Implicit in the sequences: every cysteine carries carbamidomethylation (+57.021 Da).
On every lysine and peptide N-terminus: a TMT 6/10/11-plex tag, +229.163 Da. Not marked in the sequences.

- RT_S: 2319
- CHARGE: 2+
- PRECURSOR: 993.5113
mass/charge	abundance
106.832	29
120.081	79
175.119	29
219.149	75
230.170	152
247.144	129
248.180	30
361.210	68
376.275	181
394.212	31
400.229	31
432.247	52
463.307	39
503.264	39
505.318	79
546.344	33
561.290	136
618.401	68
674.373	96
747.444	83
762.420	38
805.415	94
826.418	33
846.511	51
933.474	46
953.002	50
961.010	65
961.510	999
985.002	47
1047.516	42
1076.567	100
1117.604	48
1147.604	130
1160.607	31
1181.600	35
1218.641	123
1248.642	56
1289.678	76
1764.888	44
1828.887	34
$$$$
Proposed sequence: MAEIMGANISEM[+15.9949]SK
Confidence: 99%
Modified residues: oxidation on M12; Monoisotopic mass: 1985.0038 Da; Precursor mass error: +2.2 ppm; Backbone bonds with an ion: 10 of 13; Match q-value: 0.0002; Taxon: Oceanidesulfovibrio marinus; Observed mass: 1985.008 Da; Order taken from the database: G6-A7, S10-M12
Ions assigned: y1 = 376.275; y2 = 463.307; y5 = 826.418; y9 = 1181.600; b1 = 361.210; b2 = 432.247; b3 = 561.290; b4 = 674.373; b5 = 805.415; b7 = 933.474; b8 = 1047.516; b9 = 1160.607; y3-64 = 546.344; y5-64 = 762.420; y9-64 = 1117.604; y10-64 = 1248.642; precursor-64(2+) = 961.510; precursor-17(2+) = 985.002; cleaved tag = 230.170

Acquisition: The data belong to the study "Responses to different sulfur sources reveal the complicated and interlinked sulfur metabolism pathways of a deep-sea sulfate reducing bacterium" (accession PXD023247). Source organism: Oceanidesulfovibrio marinus. Recorded for this sample: run type: fraction series; strain: CS1; material: cells. Digestion enzyme: trypsin. Instrument and fragmentation method: Q Exactive Plus, HCD.